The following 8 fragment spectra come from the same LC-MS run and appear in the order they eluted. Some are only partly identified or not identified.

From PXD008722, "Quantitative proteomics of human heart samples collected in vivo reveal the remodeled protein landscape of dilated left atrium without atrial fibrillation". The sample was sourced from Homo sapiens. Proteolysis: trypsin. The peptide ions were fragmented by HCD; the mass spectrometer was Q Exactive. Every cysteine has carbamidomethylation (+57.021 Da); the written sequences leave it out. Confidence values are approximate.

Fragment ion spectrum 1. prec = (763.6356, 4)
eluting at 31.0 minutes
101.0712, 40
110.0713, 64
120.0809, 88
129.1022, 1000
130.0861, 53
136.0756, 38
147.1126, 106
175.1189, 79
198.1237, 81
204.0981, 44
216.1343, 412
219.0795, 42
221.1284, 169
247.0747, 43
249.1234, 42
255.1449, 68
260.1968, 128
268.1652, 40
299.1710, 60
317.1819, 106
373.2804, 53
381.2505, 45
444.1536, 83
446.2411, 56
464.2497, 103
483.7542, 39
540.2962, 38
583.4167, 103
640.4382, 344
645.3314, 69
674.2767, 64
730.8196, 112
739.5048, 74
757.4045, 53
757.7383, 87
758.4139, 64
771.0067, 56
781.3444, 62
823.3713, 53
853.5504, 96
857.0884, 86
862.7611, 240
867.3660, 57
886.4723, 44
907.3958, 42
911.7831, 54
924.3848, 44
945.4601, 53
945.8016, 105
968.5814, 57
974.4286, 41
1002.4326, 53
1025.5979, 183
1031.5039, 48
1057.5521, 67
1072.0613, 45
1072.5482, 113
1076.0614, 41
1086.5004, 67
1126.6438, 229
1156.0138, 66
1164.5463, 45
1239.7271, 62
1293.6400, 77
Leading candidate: SKTFPACDGSHNKHNELTGDNVGPLILK selected as M+2
Assignment confidence: confident, 99%
Share of listed intensity explained: 73%; Bonds covered: 15 of 27; Protein match: CDGSH iron-sulfur domain-containing protein 2 (CISD2, Q8N5K1); Order taken from the database: S1-K2, P5-D8, G9-E16, P24-L25
Identified fragments:
129.1022  y1-H2O
216.1343  b2
640.4382  y6
862.7611  y24³⁺
1126.6438  y11
1025.5979  y10
221.1284  TF-CO internal
260.1968  y2
147.1126  y1
317.1819  b3
945.8016  y26³⁺ M+1
583.4167  y5
464.2497  b4
853.5504  y8
120.0809  Imm-F
444.1536  PACD internal
198.1237  b2-H2O
1293.6400  y24²⁺
739.5048  y7
1156.0138  b21²⁺
110.0713  Imm-H
1239.7271  y12
299.1710  b3-H2O
968.5814  y9
446.2411  b4-H2O
771.0067  b21³⁺
911.7831  y25³⁺
945.4601  y26³⁺
373.2804  y3
130.0861  y1-NH3
1072.0613  y20²⁺
381.2505  GPLI internal
249.1234  TF internal
907.3958  b8
268.1652  GPL internal

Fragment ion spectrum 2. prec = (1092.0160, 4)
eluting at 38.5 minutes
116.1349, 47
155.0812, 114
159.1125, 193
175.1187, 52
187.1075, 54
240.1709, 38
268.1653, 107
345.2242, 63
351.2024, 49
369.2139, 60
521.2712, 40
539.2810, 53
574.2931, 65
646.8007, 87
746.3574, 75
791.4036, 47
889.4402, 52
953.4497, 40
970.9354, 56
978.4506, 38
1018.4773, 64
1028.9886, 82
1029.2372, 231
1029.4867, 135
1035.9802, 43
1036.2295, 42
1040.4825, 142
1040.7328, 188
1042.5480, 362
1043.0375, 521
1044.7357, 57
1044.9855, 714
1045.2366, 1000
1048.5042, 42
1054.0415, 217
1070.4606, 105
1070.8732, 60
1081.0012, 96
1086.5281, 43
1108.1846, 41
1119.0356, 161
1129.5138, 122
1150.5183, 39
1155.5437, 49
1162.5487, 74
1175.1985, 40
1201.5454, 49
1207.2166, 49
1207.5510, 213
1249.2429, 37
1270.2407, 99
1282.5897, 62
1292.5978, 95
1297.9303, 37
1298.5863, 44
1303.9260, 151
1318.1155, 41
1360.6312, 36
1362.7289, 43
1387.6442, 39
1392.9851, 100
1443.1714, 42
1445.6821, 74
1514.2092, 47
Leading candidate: SVPGITSTPHPM[Oxidation]DHPSAFYSPPHNGLLTDHHESLDNDVAR selected as M+3
Assignment confidence: tentative, 50%
Lower-ranked matches: SVP[Oxidation]GITSTPHPMDHPSAFYSPPHNGLLTDHHESLDNDVAR selected as M+3 [doubtful, 30%]
The doubt is over which residue is modified.
Identified fragments under the best match:
1045.2366  y38⁴⁺ M+2
1044.9855  y38⁴⁺ M+1
1207.5510  y32³⁺ M+1
159.1125  a2
1119.0356  y20²⁺
1292.5978  y11
646.8007  y11²⁺
746.3574  y20³⁺
1162.5487  y21²⁺
574.2931  y5
1018.4773  y9
345.2242  y3
1044.7357  y38⁴⁺
187.1075  b2
175.1187  y1
889.4402  y8
1155.5437  y10
1207.2166  y32³⁺
953.4497  y17²⁺
1387.6442  y25-H2O²⁺

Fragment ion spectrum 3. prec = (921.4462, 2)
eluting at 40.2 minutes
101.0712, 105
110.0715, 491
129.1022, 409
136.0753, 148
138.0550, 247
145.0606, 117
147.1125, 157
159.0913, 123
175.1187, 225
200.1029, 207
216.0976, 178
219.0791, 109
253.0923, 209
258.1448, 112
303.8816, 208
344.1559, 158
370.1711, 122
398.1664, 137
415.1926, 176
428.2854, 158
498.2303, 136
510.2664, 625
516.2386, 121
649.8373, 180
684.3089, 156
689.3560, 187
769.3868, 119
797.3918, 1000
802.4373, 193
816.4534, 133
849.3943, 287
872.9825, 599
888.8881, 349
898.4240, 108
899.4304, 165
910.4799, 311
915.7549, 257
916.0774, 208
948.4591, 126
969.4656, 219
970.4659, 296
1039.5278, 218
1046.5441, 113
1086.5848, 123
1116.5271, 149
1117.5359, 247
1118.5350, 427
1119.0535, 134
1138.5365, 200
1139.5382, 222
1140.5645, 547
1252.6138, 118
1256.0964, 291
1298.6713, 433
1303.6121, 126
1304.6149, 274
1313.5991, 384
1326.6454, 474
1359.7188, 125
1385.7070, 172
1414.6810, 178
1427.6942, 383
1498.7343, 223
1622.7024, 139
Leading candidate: SGAQATWTELPW[Trp->Kynurenin]PHEK
Assignment confidence: fairly confident, 90%
Mass error: +1.9 ppm; Share of listed intensity explained: 42%; Bonds covered: 11 of 15; Protein match: Hemopexin (HPX, P02790); Order taken from the database: S1-G2, P11-W12, P13-E15
Identified fragments:
797.3918  y6
510.2664  y4
1140.5645  y9
110.0715  Imm-H
1326.6454  y10
129.1022  y1-H2O
1427.6942  y11
910.4799  y7
1498.7343  y12
1039.5278  y8
216.0976  b3
415.1926  b5
344.1559  b4
147.1125  y1
684.3089  b7-H2O
398.1664  b5-NH3
498.2303  b6-H2O
159.0913  Imm-W
516.2386  b6
145.0606  b2
258.1448  y2-H2O
101.0712  Imm-Q

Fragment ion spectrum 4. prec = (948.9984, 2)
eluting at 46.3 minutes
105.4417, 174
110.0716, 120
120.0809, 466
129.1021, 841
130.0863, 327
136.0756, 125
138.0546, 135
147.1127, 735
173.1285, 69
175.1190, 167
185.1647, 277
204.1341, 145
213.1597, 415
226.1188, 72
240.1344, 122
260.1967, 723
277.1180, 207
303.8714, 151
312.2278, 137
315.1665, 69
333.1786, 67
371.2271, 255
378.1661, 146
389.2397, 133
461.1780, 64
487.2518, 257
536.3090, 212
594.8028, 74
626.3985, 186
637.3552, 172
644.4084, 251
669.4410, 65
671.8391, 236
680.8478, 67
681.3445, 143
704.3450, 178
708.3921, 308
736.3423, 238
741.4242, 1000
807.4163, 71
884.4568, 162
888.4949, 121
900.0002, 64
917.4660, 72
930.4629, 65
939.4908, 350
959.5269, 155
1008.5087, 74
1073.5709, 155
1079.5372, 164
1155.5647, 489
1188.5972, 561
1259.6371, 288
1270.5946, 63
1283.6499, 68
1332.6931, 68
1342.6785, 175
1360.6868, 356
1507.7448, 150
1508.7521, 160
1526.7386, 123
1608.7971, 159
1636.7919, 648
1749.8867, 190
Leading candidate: VLVASRN[Deamidated]FANDATFEIK selected as M+1
Assignment confidence: fairly confident, 90%
Share of listed intensity explained: 78%; Bonds covered: 13 of 16; Protein match: Pyruvate dehydrogenase E1 component subunit alpha, somatic form, mitochondrial (PDHA1, P08559); Order taken from the database: V1-L2, A4-R6
Identified fragments:
741.4242  b7
129.1021  y1-H2O
147.1127  y1
260.1967  y2
1636.7919  b15
1188.5972  b11
1155.5647  y10
120.0809  Imm-F
213.1597  b2
1360.6868  b13
939.4908  parent-H2O²⁺
130.0863  y1-NH3
708.3921  y6
1259.6371  b12
185.1647  a2
371.2271  y3-H2O
671.8391  b13-H2O²⁺
536.3090  y4
277.1180  FE internal
1749.8867  b16
626.3985  b6
1342.6785  b13-H2O
637.3552  y5
1508.7521  b14 M+1
1608.7971  a15
1073.5709  b10
959.5269  b9
1507.7448  b14
378.1661  TFE internal
681.3445  b13²⁺ M+1
312.2278  b3
389.2397  y3
888.4949  b8
1008.5087  y9
594.8028  b11²⁺
1332.6931  a13
680.8478  b13²⁺
1270.5946  y11

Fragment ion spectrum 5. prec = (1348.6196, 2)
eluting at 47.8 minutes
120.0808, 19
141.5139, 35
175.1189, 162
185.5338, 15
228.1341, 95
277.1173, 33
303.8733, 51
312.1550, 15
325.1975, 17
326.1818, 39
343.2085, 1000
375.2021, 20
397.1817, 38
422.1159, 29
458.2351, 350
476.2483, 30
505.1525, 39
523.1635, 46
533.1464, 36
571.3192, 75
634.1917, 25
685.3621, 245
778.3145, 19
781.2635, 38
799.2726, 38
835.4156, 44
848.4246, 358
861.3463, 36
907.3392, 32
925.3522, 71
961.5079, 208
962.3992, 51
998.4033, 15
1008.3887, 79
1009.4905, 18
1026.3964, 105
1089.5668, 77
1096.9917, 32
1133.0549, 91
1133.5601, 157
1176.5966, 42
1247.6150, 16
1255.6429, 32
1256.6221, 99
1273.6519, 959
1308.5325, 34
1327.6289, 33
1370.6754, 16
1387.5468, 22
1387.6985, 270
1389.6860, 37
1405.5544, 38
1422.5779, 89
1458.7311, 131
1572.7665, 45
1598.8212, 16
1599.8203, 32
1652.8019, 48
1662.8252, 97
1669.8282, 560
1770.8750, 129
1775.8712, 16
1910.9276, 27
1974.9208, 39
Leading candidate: GAVFEGCGM[Oxidation]TPNANPSQIYNIDPAR selected as M+1
Assignment confidence: confident, 99%
Share of listed intensity explained: 86%; Bonds covered: 19 of 24; Protein match: Serine--tRNA ligase, mitochondrial (SARS2, Q9NP81); Order taken from the database: G1-V3, E5-C7, P23-A24
Identified fragments:
343.2085  y3
1273.6519  y11
1669.8282  y15
848.4246  y7
458.2351  y4
1387.6985  y12
685.3621  y6
961.5079  y8
175.1189  y1
1458.7311  y13
1770.8750  y16
1026.3964  b10
1256.6221  y11-NH3
228.1341  b3
1422.5779  b14
1008.3887  b10-H2O
1089.5668  y9
571.3192  y5
925.3522  b9
962.3992  b10-CH4SO
1652.8019  y15-NH3
1572.7665  y14
835.4156  y15²⁺
1176.5966  y10
1974.9208  y18
326.1818  y3-NH3
1405.5544  b14-NH3
397.1817  PNAN internal
1308.5325  b13
277.1173  FE internal
907.3392  b9-H2O
1255.6429  y11-H2O
422.1159  GCGM[Oxidation] internal
1910.9276  y18-CH4SO
375.2021  b4
120.0808  Imm-F
778.3145  b8
325.1975  y3-H2O
1370.6754  y12-NH3
998.4033  a10

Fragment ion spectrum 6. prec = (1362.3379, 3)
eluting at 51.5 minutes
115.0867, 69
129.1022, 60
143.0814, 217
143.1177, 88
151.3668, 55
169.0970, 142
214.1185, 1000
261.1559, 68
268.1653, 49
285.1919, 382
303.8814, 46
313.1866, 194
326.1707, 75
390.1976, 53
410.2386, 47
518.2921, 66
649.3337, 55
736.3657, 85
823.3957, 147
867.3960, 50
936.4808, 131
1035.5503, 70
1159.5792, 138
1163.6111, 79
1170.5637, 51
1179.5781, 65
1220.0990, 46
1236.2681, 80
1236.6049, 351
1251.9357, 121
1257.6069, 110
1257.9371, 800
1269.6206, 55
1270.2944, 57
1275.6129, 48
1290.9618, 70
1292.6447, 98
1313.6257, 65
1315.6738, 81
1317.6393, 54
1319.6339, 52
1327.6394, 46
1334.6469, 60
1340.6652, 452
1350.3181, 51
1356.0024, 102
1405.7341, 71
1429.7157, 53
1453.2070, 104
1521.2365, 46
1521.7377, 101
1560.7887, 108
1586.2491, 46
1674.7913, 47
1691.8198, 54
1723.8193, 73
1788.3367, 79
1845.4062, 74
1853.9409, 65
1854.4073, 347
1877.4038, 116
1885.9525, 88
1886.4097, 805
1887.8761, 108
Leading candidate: AAAVPVEFQEHHLSEVQN[Deamidated]M[Oxidation]ASEEKLEQVLSSMKENK selected as M+1
Assignment confidence: leaning, 65%
Lower-ranked matches: AAAVPVEFQEHHLSEVQ[Deamidated]NM[Oxidation]ASEEKLEQVLSSMKENK selected as M+1 [doubtful, 20%]
Protein match: Isocitrate dehydrogenase [NAD] subunit beta, mitochondrial (IDH3B, O43837)
Identified fragments under the best match:
214.1185  b3
1886.4097  y32²⁺
1340.6652  parent-CH4SO³⁺
285.1919  a4
1854.4073  y32-CH4SO²⁺
143.0814  b2
313.1866  b4
823.3957  y7
936.4808  y8
1877.4038  y32-H2O²⁺
1453.2070  y25²⁺
1356.0024  parent-H2O³⁺
1521.7377  y26²⁺
1292.6447  y11
736.3657  y6
1788.3367  y30²⁺
1163.6111  y10
326.1707  PVE internal
1723.8193  y29²⁺
1405.7341  y12
1290.9618  y33³⁺
1035.5503  y9
115.0867  a2
261.1559  y2
518.2921  y4
1179.5781  b11
129.1022  y1-H2O
649.3337  y5
1691.8198  y29-CH4SO²⁺
390.1976  y3
1429.7157  b13
1170.5637  y20²⁺
268.1653  AVP internal
1275.6129  y11-NH3
1674.7913  b30²⁺
410.2386  b5
1220.0990  y21²⁺
1586.2491  y27²⁺

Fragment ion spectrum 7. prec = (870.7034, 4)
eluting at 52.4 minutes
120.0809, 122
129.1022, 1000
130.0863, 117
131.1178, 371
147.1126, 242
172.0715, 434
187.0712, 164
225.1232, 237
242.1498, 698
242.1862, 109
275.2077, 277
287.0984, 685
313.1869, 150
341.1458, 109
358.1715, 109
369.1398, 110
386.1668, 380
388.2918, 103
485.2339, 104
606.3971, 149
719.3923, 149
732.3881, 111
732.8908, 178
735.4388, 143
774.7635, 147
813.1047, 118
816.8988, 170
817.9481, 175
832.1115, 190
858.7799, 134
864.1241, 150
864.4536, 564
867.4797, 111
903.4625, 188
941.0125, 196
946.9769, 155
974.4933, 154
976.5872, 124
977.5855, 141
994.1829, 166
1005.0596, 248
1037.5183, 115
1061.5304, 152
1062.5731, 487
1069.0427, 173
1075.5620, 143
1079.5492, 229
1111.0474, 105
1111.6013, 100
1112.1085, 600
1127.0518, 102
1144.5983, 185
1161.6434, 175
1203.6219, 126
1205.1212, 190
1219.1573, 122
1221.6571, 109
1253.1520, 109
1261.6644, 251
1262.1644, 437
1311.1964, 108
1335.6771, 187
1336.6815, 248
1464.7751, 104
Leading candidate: IQAGEGETAVLNQLQEKNHTLQEQVTQLTEK selected as M+2
Assignment confidence: fairly confident, 90%
Share of listed intensity explained: 30%; Bonds covered: 9 of 30; Protein match: Early endosome antigen 1 (EEA1, Q15075); Order taken from the database: I1-Q2, G4-A9, N12-L21, E23-V25, T26-E30
Identified fragments:
129.1022  y1-H2O
242.1498  b2
1262.1644  y21²⁺ M+1
1261.6644  y21²⁺
147.1126  y1
225.1232  b2-NH3
1079.5492  y29³⁺
1205.1212  y20²⁺
313.1869  b3
719.3923  y6
1075.5620  y9
1203.6219  y10
130.0863  y1-NH3
1253.1520  y21-NH3²⁺
1311.1964  y22²⁺

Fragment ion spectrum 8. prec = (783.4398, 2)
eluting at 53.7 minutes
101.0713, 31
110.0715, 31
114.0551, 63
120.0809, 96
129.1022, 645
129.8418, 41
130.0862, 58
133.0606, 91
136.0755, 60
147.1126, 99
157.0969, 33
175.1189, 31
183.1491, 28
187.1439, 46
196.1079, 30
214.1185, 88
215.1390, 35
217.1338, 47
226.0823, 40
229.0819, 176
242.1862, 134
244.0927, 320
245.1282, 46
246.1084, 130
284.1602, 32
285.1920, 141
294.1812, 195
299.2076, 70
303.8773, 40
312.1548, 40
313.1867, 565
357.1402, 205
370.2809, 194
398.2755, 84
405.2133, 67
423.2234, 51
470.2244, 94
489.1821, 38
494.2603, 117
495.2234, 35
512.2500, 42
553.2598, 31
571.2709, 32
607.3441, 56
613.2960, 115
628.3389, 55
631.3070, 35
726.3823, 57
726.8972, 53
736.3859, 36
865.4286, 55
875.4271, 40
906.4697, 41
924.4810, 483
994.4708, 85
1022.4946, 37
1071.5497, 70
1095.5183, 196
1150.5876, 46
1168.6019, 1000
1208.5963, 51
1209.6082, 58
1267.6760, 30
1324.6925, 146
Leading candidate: IKGVPFPTLTW[Dioxidation]FK
Assignment confidence: fairly confident, 90%
Mass error: -0.2 ppm; Share of listed intensity explained: 66%; Bonds covered: 11 of 12; Protein match: Titin (TTN, Q8WZ42); Order taken from the database: P7-T8
Identified fragments:
1168.6019  y9
129.1022  y1-H2O
313.1867  b6-NH3²⁺
924.4810  y7
294.1812  y2
370.2809  a4
1324.6925  y11
285.1920  KGV internal
242.1862  b2
613.2960  y4
147.1126  y1
120.0809  Imm-F
398.2755  b4
1071.5497  y8
299.2076  b3
405.2133  y6-H2O²⁺
130.0862  y1-NH3
726.3823  y5
628.3389  b11-NH3²⁺
726.8972  y12²⁺
217.1338  PF-CO internal
1150.5876  y9-H2O
187.1439  TL-CO internal
245.1282  PF internal
512.2500  y3
906.4697  y7-H2O
215.1390  TL internal
495.2234  y3-NH3
631.3070  PTLTW[Dioxidation] internal
157.0969  GV internal
1267.6760  y10